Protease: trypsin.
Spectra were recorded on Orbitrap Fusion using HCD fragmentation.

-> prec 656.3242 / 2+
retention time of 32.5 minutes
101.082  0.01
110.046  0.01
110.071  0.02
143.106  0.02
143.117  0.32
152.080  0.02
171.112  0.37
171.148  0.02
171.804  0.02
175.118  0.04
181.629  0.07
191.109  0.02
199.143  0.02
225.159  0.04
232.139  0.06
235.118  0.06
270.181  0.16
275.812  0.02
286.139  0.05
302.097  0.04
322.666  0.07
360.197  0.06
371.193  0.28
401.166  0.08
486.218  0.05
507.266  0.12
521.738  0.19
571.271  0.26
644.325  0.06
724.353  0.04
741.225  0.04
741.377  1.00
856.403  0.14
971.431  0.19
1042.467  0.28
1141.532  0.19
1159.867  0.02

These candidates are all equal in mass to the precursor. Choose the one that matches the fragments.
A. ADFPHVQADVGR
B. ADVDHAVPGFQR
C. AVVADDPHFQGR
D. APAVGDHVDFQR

C
Looking at matched b and y ions, we get 2 for A, 4 for B, 16 for C and 1 for D.

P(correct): 0.99
Peak labels:
  110.071 imm H
  143.117 a2
  171.112 b2
  171.148 VV-CO internal
  175.118 y1
  199.143 VV internal
  232.139 y2
  235.118 PH internal
  270.181 b3
  286.139 VAD internal
  302.097 ADD internal
  360.197 y3
  371.193 y6++
  401.166 VADD internal
  486.218 y8++
  507.266 y4
  521.738 y9++
  571.271 b6
  644.325 y5
  724.353 y6-NH3
  741.377 y6
  856.403 y7
  971.431 y8
  1042.467 y9
  1141.532 y10